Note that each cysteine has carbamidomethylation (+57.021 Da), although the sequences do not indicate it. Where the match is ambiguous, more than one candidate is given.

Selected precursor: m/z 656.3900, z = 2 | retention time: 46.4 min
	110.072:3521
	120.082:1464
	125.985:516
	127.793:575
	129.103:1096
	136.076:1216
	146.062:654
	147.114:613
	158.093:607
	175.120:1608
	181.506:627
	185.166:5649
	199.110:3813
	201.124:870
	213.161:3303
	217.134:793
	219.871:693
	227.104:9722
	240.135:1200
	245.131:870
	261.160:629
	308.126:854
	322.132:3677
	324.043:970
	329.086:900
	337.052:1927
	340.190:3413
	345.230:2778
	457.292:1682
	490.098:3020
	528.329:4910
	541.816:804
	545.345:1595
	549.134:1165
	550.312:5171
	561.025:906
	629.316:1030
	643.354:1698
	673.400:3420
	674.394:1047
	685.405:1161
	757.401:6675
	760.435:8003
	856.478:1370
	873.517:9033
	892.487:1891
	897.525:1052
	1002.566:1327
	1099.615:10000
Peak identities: 1099.615 y10 | 227.104 internal PE | 873.517 y8 | 760.435 y7 | 185.166 a2 | 550.312 y10 2+ | 199.110 internal PE-CO | 673.400 y6 | 340.190 internal LPE | 213.161 b2 | 345.230 y3 | 175.120 y1 | 545.345 y5 | 1002.566 y9 | 201.124 internal LS | 158.093 y1-NH3
Likeliest peptide: VLPELSQSLGLR
Estimated confidence: 99%
Lower-ranked matches: none
PTMs: none; Formula: C58H102N16O18; Species: Homo sapiens; Precursor neutral mass: 1310.765 Da; Order taken from the database: V1-L2, S8-L9, G10-L11

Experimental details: Organism of origin: Homo sapiens. The fragments were produced by HCD.